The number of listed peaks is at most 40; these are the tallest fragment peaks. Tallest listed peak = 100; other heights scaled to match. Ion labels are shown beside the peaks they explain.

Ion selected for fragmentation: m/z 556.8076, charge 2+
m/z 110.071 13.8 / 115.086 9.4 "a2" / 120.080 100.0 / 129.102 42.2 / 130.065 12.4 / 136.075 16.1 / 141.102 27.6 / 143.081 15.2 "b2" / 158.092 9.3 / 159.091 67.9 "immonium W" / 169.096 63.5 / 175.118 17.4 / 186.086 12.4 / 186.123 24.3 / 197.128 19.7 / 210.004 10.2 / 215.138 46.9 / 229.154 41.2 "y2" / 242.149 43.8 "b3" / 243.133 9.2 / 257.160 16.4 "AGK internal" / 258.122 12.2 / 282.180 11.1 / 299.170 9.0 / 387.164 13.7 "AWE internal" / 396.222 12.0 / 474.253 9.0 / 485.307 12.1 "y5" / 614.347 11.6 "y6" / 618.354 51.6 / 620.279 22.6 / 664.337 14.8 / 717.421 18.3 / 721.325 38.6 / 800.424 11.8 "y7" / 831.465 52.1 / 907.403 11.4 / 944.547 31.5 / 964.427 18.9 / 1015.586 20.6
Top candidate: AAVAWEAGKPL
ID confidence: confident, 99%
Mods: none; Monoisotopic mass: 1111.6026 Da; Source protein: S-(hydroxymethyl)glutathione dehydrogenase (LOC116288230, A0A6P8HDZ0); Residues: 13-23; Specificity: one end was not made by the enzyme

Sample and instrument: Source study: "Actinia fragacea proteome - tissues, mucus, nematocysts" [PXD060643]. Sample organism: Actinia fragacea. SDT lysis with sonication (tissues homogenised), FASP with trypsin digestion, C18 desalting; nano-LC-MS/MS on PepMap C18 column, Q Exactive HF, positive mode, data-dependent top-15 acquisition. Sample conditions: extract: SDT buffer protein extract, trypsin digest. Peptides were generated by digestion with trypsin. MS2 spectra: HCD, acquired on Q Exactive HF.